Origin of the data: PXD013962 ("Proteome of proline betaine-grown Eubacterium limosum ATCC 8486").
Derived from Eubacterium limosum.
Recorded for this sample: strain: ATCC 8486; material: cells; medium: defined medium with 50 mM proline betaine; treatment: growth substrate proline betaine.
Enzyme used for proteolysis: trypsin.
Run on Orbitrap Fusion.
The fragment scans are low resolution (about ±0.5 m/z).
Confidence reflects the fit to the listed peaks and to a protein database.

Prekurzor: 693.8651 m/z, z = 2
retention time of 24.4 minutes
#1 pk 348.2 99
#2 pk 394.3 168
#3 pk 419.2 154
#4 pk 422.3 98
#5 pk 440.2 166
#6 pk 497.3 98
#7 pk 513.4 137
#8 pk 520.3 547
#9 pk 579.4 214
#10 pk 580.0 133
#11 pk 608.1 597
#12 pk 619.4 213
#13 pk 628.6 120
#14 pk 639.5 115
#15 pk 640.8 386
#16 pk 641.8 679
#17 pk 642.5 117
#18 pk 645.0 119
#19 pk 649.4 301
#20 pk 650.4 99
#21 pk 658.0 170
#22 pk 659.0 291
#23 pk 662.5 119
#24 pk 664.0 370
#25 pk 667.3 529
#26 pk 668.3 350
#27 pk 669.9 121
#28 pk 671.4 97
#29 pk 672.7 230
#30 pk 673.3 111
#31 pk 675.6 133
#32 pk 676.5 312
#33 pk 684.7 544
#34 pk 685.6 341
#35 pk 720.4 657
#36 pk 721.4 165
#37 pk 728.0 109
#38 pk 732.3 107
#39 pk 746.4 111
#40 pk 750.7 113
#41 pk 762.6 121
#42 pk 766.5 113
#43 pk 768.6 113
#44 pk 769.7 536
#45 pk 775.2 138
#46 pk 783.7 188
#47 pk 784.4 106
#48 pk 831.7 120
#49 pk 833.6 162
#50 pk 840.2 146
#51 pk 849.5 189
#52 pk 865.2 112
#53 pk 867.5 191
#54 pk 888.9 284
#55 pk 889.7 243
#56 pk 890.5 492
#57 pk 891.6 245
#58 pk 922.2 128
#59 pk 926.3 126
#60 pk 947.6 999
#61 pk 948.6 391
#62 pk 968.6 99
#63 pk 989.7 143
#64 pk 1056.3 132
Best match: GDGPIGGITVTANSK
Confidence in the match: 0.50
Other candidates: GDGPIGGLTVTANSK - 0.50
Mass alone cannot separate the I and L versions.
Precursor neutral mass: 1385.716 Da
Identified fragments, assuming the first:
ion	m/z
y10	947.6
y7	720.4
y13^2+	608.1
y5	520.3
precursor-H2O^2+	684.7
b8	667.3
y9	890.5
y10 M+1	948.6
y9 M+1	891.6
y12^2+	579.4
y6	619.4
b10	867.5
b10-H2O	849.5
b5	440.2
y7 M+1	721.4
y8	833.6
y4	419.2
b11	968.6
y3	348.2
b5-H2O	422.3
b6	497.3